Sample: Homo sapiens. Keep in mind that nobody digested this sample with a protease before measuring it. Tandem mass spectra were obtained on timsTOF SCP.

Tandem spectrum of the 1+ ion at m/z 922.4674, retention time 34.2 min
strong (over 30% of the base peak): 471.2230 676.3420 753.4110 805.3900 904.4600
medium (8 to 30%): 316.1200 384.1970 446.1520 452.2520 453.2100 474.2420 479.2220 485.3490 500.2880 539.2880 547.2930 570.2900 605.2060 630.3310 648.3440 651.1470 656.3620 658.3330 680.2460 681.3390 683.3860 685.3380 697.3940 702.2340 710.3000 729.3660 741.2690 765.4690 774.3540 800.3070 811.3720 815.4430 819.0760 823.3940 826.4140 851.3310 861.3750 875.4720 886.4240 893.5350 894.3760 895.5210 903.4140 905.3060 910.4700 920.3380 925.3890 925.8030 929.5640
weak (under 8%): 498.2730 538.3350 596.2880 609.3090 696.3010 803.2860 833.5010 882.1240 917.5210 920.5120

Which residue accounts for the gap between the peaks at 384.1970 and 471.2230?
Difference 87.0260, in line with serine (S) (residue mass 87.0320).

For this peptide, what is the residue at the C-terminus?
V, that is, valine.

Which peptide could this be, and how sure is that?
(-17.03)-QQLVSHEV
How sure: 99%

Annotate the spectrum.
y3 (384.1970); b4 (452.2520); y4-H2O (453.2100); y4 (471.2230); b5 (539.2880); y5 (570.2900); a6 (648.3440); b6-H2O (658.3330); b6 (676.3420); y6 (683.3860); b7 (805.3900); prec-H2O (904.4600)

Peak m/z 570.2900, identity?
It is y5 at m/z 570.2900: the last 5 residues (VSHEV), charge 1+.

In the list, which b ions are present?
b4, b5, b6 and b7.

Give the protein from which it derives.
Protein unc-13 homolog D (UNC13D, Q70J99), residues 306 to 313.